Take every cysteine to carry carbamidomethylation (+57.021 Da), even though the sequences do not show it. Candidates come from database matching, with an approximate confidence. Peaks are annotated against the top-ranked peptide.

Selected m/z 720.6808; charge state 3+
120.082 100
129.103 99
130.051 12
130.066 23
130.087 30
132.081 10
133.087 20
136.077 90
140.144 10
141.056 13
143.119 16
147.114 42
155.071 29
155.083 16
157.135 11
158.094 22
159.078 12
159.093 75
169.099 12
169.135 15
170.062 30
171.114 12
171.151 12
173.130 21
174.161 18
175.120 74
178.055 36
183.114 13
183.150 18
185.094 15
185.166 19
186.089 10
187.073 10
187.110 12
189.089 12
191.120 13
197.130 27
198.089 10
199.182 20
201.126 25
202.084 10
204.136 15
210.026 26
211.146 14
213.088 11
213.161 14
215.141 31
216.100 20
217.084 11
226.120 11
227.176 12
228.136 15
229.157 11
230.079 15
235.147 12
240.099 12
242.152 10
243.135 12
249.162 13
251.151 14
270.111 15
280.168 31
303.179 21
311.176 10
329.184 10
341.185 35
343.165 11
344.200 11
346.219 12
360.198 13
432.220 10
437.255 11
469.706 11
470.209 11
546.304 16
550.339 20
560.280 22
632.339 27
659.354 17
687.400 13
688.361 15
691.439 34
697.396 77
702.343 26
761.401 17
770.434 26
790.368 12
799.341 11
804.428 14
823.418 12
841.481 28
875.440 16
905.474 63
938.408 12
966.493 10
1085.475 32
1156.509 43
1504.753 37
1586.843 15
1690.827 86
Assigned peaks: y1 +R (175.120), y3 +VY (437.255), y4 +L (550.339), y5 +H (687.400), y5++ (344.200), y7 +AM(+15.99) (905.474), b8 (938.408), b8++ (469.706), b9 +F (1085.475), b10 +A (1156.509), y1-NH3 (158.094), y6-CH4SO (770.434), y7-CH4SO (841.481), int. AVA (242.152), imm. F (120.082), imm. Y (136.077), b8++ M+1 (470.209)
Matches:
* DGHLDRDEFAVAM(+15.99)HLVYR | 90%
Chemical formula: C94H142N28O29S
Backbone bonds with an ion: 8 of 17
Organism: Homo sapiens
Precursor neutral mass: 2159.021 Da
Stretches of unproven order: D1-E8, A12-M13, V16-Y17

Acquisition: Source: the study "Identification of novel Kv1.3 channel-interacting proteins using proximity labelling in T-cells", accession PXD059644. The sample was obtained from Homo sapiens. Digestion enzyme: trypsin. Instrument for these spectra: Q Exactive. The software merged each recognised isotope cluster into one peak at charge 1.